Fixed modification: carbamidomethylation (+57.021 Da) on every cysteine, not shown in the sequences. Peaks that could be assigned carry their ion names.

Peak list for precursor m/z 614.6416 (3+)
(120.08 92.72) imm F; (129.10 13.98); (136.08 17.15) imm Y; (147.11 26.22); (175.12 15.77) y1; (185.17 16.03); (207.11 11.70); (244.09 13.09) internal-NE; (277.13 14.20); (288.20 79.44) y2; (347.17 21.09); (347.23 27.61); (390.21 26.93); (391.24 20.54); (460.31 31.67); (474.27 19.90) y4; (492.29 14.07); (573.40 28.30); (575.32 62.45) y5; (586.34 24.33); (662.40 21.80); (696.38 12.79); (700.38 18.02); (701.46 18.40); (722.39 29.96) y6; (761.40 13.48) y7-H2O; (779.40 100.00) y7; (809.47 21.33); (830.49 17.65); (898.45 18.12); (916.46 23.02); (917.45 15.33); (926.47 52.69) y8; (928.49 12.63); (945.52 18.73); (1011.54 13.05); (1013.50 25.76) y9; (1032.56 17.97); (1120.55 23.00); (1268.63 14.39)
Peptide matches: {"(+42.01)-AYLPVNESFGFTADLR": "99%"}
Modifications: acetylation on the N-terminus
Formula: C85H124N20O26
Monoisotopic mass: 1840.8996 Da
Precursor error: +1.8 ppm
Protein match: Elongation factor 2 (EEF2, P13639)
Stretches of unproven order: A1-E7, A13-D14
Probably co-isolated: LLHQLGFSDEQILTVK (3+), giving y1 147.11, y3 347.23, y4 460.31, b4 492.29, y5 573.40, b6 662.40, y6 701.46, b7 809.47, y8 945.52, y9 1032.56, b11 1268.63

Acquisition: The sample was obtained from Homo sapiens. Experimental condition: run type: fraction series; strain: HEK293; material: cells; dose: 250 µg peptide; fraction: 03. Cleavage enzyme: trypsin. Fragmentation technique: HCD.